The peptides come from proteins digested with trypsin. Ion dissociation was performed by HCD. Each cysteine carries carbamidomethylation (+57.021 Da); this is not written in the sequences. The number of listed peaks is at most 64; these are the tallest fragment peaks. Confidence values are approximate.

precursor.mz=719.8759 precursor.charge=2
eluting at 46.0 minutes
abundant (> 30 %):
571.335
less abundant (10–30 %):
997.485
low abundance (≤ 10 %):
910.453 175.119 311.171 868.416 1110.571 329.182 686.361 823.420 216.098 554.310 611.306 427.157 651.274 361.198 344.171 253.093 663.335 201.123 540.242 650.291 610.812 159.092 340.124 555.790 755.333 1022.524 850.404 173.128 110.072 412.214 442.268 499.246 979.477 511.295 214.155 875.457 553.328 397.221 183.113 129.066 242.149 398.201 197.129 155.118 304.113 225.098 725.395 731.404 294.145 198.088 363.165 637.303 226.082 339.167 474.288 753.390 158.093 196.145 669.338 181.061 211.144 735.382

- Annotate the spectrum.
  175.119 y1 +R | 361.198 y2 +W | 571.335 y4 +PL | 686.361 y5 +D | 823.420 y6 +H | 412.214 y6++ | 910.453 y7 +S | 997.485 y8 +S | 499.246 y8++ | 1110.571 y9 +L | 555.790 y9++ | 663.335 y11++ +SQ | 201.123 b2 +LS | 329.182 b3 +Q | 442.268 b4 +L | 753.390 b7 +SSH | 868.416 b8 +D | 158.093 y1-NH3 | 344.171 y2-NH3 | 553.328 y4-H2O | 554.310 y4-NH3 | 669.338 y5-NH3 | 979.477 y8-H2O | 610.812 y10-H2O++ | 611.306 y10-NH3++ | 183.113 b2-H2O | 311.171 b3-H2O | 735.382 b7-H2O | 850.404 b8-H2O | 173.128 a2 | 725.395 a7 | 198.088 internal SQ-H2O | 211.144 internal PL | 214.155 internal QL-CO | 216.098 internal SQ | 225.098 internal SH | 242.149 internal QL | 253.093 internal HD | 340.124 internal SHD | 397.221 internal PLW | 427.157 internal SSHD | 110.072 imm(H) | 159.092 imm(W)

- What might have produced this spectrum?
  LSQLSSHDPLWR
Chance of being right: 99%

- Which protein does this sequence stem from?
  F-box only protein 3 (FBXO3, Q9UK99), residues 43 to 54.